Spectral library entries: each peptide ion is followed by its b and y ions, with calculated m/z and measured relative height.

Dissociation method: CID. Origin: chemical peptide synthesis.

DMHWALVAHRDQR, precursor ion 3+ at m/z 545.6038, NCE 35
1. 175.1190:2 y1
2. 192.5704:1 b3^2
3. 247.0747:1 b2
4. 303.1775:50 y2
5. 321.1287:1 b5^2
6. 356.1859:1 y5^2
7. 384.1336:12 b3
8. 391.7044:1 y6^2
9. 418.2045:1 y3
10. 427.2049:1 b7^2
11. 441.2386:3 y7^2
12. 462.7234:1 b8^2
13. 497.7807:5 y8^2
14. 531.2529:3 b9^2
15. 533.2993:15 y9^2
16. 570.2130:5 b4
17. 574.3056:1 y4
18. 609.3035:6 b10^2
19. 626.3389:58 y10^2
20. 641.2501:3 b5
21. 666.8170:100 b11^2
22. 694.8683:23 y11^2
23. 711.3645:1 y5
24. 730.8463:2 b12^2
25. 754.3341:3 b6
26. 760.3886:1 y12^2
27. 782.4016:1 y6
28. 853.4025:2 b7
29. 881.4700:1 y7
30. 924.4396:2 b8
31. 994.5541:1 y8
32. 1061.4985:1 b9

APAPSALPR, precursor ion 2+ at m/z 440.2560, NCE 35
1. 169.0972:25 b2
2. 175.1190:1 y1
3. 240.1343:30 b3
4. 272.1661:7 y5^2
5. 272.1717:7 y2
6. 320.6925:50 y6^2
7. 337.1870:2 b4
8. 356.2110:38 y7^2
9. 385.2558:5 y3
10. 404.7374:41 y8^2
11. 424.2191:2 b5
12. 456.2929:4 y4
13. 495.2562:2 b6
14. 543.3250:12 y5
15. 608.3402:3 b7
16. 640.3777:100 y6
17. 705.3930:1 b8
18. 711.4148:35 y7
19. 808.4676:1 y8

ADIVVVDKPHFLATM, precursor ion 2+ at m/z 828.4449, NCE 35
1. 251.1060:2 y2
2. 300.1554:14 b3
3. 322.1431:1 y3
4. 399.2238:34 b4
5. 435.2272:2 y4
6. 469.2713:1 b9^2
7. 472.7548:1 y8^2
8. 498.2922:45 b5
9. 530.2682:1 y9^2
10. 537.8007:14 b10^2
11. 579.8024:3 y10^2
12. 582.2956:4 y5
13. 597.3607:31 b6
14. 611.3350:34 b11^2
15. 629.3367:11 y11^2
16. 667.8770:40 b12^2
17. 678.8708:9 y12^2
18. 703.3956:100 b13^2
19. 712.3876:17 b7
20. 719.3545:4 y6
21. 735.4129:25 y13^2
22. 753.9194:41 b14^2
23. 792.9263:2 y14^2
24. 816.4073:18 y7
25. 840.4825:3 b8
26. 937.5353:4 b9
27. 944.5023:34 y8
28. 1059.5292:52 y9
29. 1074.5942:19 b10
30. 1158.5975:65 y10
31. 1221.6626:17 b11
32. 1257.6660:36 y11
33. 1334.7467:6 b12
34. 1356.7344:4 y12
35. 1405.7838:3 b13
36. 1469.8185:1 y13
37. 1506.8315:1 b14
38. 1584.8455:1 y14

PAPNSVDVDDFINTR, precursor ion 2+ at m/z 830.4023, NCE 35
1. 266.1499:1 b3
2. 276.1666:1 y2
3. 380.1928:2 b4
4. 390.2096:2 y3
5. 467.2249:1 b5
6. 490.2458:1 y8^2
7. 503.2936:2 y4
8. 566.2933:1 b6
9. 597.2935:1 y10^2
10. 640.8095:1 y11^2
11. 650.3621:8 y5
12. 681.3203:3 b7
13. 697.8309:1 y12^2
14. 746.3574:100 y13^2
15. 765.3890:7 y6
16. 780.3887:1 b8
17. 781.8759:4 y14^2
18. 880.4159:10 y7
19. 895.4156:2 b9
20. 979.4843:10 y8
21. 1010.4425:4 b10
22. 1094.5112:19 y9
23. 1157.5110:1 b11
24. 1193.5797:4 y10
25. 1270.5950:1 b12
26. 1280.6117:5 y11
27. 1384.6379:1 b13
28. 1394.6547:1 y12
29. 1485.6857:1 b14
30. 1491.7074:3 y13
31. 1562.7445:1 y14

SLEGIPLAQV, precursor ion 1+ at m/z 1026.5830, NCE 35
1. 317.1819:1 y3
2. 330.1660:1 b3
3. 387.1874:1 b4
4. 430.2660:1 y4
5. 500.2715:3 b5
6. 527.3188:100 y5
7. 597.3243:2 b6
8. 640.4028:1 y6
9. 697.4243:4 y7
10. 710.4083:7 b7
11. 781.4454:26 b8
12. 826.4669:4 y8
13. 909.5040:38 b9
14. 939.5510:1 y9

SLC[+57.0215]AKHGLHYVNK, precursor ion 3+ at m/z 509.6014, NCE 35
1. 147.1128:1 y1
2. 201.1234:6 b2
3. 261.1557:3 y2
4. 262.1474:1 y4^2
5. 330.6768:8 y5^2
6. 349.1761:1 b6^2
7. 360.2242:4 y3
8. 361.1540:3 b3
9. 377.6869:1 b7^2
10. 387.2189:1 y6^2
11. 415.7296:9 y7^2
12. 432.1911:2 b4
13. 434.2289:2 b8^2
14. 484.2591:10 y8^2
15. 502.7584:8 b9^2
16. 523.2875:7 y4
17. 548.3065:3 y9^2
18. 560.2861:1 b5
19. 583.8251:13 y10^2
20. 584.2900:16 b10^2
21. 633.8242:6 b11^2
22. 660.3464:7 y5
23. 663.8404:100 y11^2
24. 690.8457:21 b12^2
25. 697.3450:1 b6
26. 720.3824:1 y12^2
27. 754.3665:1 b7
28. 773.4304:1 y6
29. 830.4519:3 y7
30. 867.4506:3 b8
31. 967.5108:4 y8
32. 1004.5095:1 b9
33. 1095.6058:1 y9
34. 1166.6429:1 y10
35. 1167.5728:1 b10

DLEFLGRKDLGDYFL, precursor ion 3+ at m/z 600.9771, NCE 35
1. 229.1183:1 b2
2. 279.1703:2 y2
3. 358.1609:1 b3
4. 416.2216:1 b7^2
5. 442.2336:1 y3
6. 480.2691:1 b8^2
7. 485.7477:1 y8^2
8. 505.2293:1 b4
9. 537.7825:1 b9^2
10. 557.2606:4 y4
11. 563.7982:1 y9^2
12. 592.3090:2 y10^2
13. 594.3246:1 b10^2
14. 614.2820:1 y5
15. 618.3134:2 b5
16. 622.8353:1 b11^2
17. 648.8510:1 y11^2
18. 675.3348:1 b6
19. 680.3488:2 b12^2
20. 722.3852:1 y12^2
21. 727.3661:1 y6
22. 761.8804:17 b13^2
23. 786.9065:4 y13^2
24. 831.4359:1 b7
25. 835.4147:100 b14^2
26. 842.3931:1 y7
27. 843.4485:1 y14^2
28. 959.5309:1 b8
29. 970.4880:1 y8
30. 1074.5579:1 b9
31. 1187.6418:1 b10
32. 1359.6903:1 b12

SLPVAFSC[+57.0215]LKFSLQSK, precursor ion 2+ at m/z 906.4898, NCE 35
1. 298.1761:1 b3
2. 362.2034:1 y3
3. 397.2445:1 b4
4. 468.2816:1 b5
5. 475.2875:2 y4
6. 552.2995:1 b10^2
7. 562.3195:5 y5
8. 599.3184:1 y10^2
9. 615.3501:1 b6
10. 669.3497:1 b12^2
11. 672.8527:3 y11^2
12. 702.3821:1 b7
13. 708.3712:9 y12^2
14. 709.3879:10 y6
15. 725.8918:1 b13^2
16. 757.9054:2 y13^2
17. 789.9211:1 b14^2
18. 806.4318:100 y14^2
19. 833.4371:3 b15^2
20. 837.4828:7 y7
21. 862.4128:11 b8
22. 950.5670:4 y8
23. 975.4968:2 b9
24. 1103.5918:2 b10
25. 1110.5975:7 y9
26. 1197.6296:16 y10
27. 1250.6602:6 b11
28. 1337.6923:3 b12
29. 1344.6980:14 y11
30. 1415.7351:9 y12
31. 1450.7762:3 b13
32. 1514.8036:1 y13
33. 1578.8348:3 b14
34. 1611.8563:2 y14
35. 1665.8669:1 b15

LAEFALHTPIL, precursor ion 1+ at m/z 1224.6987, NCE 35
1. 342.2387:1 y3
2. 443.2864:1 y4
3. 461.2395:1 b4
4. 532.2766:1 b5
5. 580.3453:4 y5
6. 645.3607:2 b6
7. 693.4294:1 y6
8. 764.4665:3 y7
9. 782.4196:19 b7
10. 883.4672:100 b8
11. 911.5349:2 y8
12. 980.5200:1 b9
13. 1040.5775:2 y9
14. 1093.6040:17 b10
15. 1111.6146:1 y10

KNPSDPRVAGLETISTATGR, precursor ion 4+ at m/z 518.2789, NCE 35
1. 167.0977:1 y3^2
2. 175.1190:3 y1
3. 214.1186:1 b4^2
4. 232.1404:4 y2
5. 243.1452:1 b2
6. 253.1401:2 y5^2
7. 296.6561:7 y6^2
8. 298.8312:1 b8^3
9. 320.1585:1 b6^2
10. 322.5103:1 b9^3
11. 333.1881:17 y3
12. 340.1979:1 b3
13. 341.5174:1 b10^3
14. 353.1981:3 y7^2
15. 379.2121:1 b11^3
16. 398.2090:1 b7^2
17. 404.2252:22 y4
18. 422.2263:7 b12^3
19. 427.2299:2 b4
20. 455.9089:10 b13^3
21. 468.2433:2 y9^2
22. 483.2618:6 b9^2
23. 493.6036:26 b14^3
24. 505.2729:78 y5
25. 522.6143:2 b15^3
26. 524.7853:1 y10^2
27. 542.2569:100 b5
28. 548.6285:4 y16^3
29. 553.2960:3 y11^2
30. 556.2968:19 b16^3
31. 568.3146:5 b11^2
32. 577.6392:2 y17^3
33. 579.9758:25 b17^3
34. 588.8146:6 y12^2
35. 592.3049:38 y6
36. 609.9902:4 y18^3
37. 613.6584:23 b18^3
38. 632.6656:15 b19^3
39. 632.8359:15 b12^2
40. 638.3488:5 y13^2
41. 639.3097:3 b6
42. 683.3597:34 b13^2
43. 705.3890:2 y7
44. 716.3994:1 y14^2
45. 739.9017:25 b14^2
46. 783.4177:4 b15^2
47. 795.4108:1 b7
48. 806.4366:2 y8
49. 822.4392:1 y16^2
50. 869.4601:1 b17^2
51. 894.4792:1 b8
52. 914.4816:1 y18^2
53. 935.4792:1 y9
54. 965.5163:1 b9
55. 971.5031:1 y19^2
56. 1022.5378:1 b10
57. 1105.5848:1 y11
58. 1135.6218:1 b11